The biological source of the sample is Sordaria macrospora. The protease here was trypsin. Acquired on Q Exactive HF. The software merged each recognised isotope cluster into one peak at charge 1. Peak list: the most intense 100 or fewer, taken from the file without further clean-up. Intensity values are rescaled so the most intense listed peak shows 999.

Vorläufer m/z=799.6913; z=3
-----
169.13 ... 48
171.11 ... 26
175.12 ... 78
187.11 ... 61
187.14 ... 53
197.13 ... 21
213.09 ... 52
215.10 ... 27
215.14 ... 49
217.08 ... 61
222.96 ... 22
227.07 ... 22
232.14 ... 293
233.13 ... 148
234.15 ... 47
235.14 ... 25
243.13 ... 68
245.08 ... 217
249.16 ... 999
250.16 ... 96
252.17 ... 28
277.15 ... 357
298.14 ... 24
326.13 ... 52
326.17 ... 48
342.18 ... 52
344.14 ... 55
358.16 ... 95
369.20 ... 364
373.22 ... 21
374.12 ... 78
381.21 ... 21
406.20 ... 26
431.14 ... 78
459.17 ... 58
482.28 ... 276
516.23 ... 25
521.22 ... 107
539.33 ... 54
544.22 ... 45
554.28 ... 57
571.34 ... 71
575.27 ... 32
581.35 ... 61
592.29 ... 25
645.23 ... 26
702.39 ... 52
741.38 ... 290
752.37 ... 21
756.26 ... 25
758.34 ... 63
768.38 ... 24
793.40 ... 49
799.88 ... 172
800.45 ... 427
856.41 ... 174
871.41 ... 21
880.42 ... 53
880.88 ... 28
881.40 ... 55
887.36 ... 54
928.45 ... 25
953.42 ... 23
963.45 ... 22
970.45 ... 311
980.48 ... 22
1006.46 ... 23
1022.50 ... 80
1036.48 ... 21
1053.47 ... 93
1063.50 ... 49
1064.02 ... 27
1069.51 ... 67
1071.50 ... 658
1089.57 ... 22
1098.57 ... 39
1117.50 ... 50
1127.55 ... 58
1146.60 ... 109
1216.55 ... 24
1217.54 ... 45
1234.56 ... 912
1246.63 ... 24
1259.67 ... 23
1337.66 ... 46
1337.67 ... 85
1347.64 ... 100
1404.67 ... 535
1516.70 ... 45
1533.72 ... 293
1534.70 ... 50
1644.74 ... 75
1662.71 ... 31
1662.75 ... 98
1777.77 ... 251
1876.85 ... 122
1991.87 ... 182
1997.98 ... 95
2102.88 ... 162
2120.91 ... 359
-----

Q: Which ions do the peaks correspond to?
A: 175.12 is y1 +R, 232.14 is y2 +G, 369.20 is y3 +H, 482.28 is y4 +L, 581.35 is y5 +V, 741.38 is y6 +C[Carbamidomethyl], 856.41 is y7 +D, 970.45 is y8 +N, 1071.50 is y9 +T, 1234.56 is y10 +Y, 1347.64 is y11 +L, 1404.67 is y12 +G, 1662.75 is y14 +EE, 1777.77 is y15 +D, 1876.85 is y16 +V, 1991.87 is y17 +D, 2120.91 is y18 +E, 1117.50 is y19^2 +L, 277.15 is b2 +YL, 406.20 is b3 +E, 521.22 is b4 +D, 233.13 is y4-NH3^2, 953.42 is y8-NH3, 1216.55 is y10-H2O, 1217.54 is y10-NH3, 1644.74 is y14-H2O, 880.88 is y15-NH3^2, 249.16 is a2, 171.11 is int(GL), 187.11 is int(DV-CO), 215.10 is int(DV), 215.14 is int(LE-CO), 217.08 is int(ED-CO), 227.07 is int(ED-H2O), 243.13 is int(LE), 245.08 is int(ED), 326.13 is int(EDV-H2O), 344.14 is int(EDV), 358.16 is int(LED), 374.12 is int(DEE), 431.14 is int(DEEG), 459.17 is int(EDVD), 250.16 is a2+i

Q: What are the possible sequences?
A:
#1 YLEDVDEEGLYTNDC[Carbamidomethyl]VLHGR | 0.99

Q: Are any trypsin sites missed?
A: Missed sites: 0.